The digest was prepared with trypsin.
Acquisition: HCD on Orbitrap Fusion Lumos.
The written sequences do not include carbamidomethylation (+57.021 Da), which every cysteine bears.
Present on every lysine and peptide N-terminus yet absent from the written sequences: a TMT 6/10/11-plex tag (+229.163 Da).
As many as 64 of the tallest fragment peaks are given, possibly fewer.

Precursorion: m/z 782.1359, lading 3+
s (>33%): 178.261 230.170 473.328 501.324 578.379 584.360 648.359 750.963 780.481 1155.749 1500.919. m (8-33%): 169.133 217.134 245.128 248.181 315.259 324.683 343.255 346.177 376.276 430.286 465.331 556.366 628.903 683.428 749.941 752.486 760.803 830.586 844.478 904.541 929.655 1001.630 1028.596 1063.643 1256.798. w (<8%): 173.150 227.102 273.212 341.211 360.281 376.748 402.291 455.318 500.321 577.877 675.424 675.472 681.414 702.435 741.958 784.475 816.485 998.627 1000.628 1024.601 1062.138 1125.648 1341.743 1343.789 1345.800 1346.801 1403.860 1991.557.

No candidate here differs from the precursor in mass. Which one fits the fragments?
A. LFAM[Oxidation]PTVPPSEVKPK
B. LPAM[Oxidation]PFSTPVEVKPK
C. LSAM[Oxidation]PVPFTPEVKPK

C fits best.

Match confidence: 0.99
Ions assigned:
- 473.328: y2
- 230.170: cleaved tag
- 648.359: b4
- 501.324: b3
- 780.481: b6-CH4SO
- 1155.749: y6
- 750.963: y9^2
- 578.379: y6^2
- 584.360: b4-CH4SO
- 1500.919: y9
- 760.803: prec-CH4SO^3
- 343.255: b1
- 683.428: PEVK internal
- 315.259: a1
- 844.478: b6
- 830.586: y3
- 628.903: y7^2
- 217.134: PF-CO internal
- 376.276: y1
- 346.177: PFT internal
- 430.286: b2
- 245.128: PF internal
- 465.331: y4^2
- 1256.798: y7
- 929.655: y4
- 741.958: y9-H2O^2
- 816.485: a6
- 455.318: y2-H2O
- 402.291: a2
- 1024.601: b8-CH4SO
- 1125.648: b9-CH4SO
- 681.414: b5-CH4SO
- 1403.860: y8
- 702.435: y8^2
- 227.102: PE internal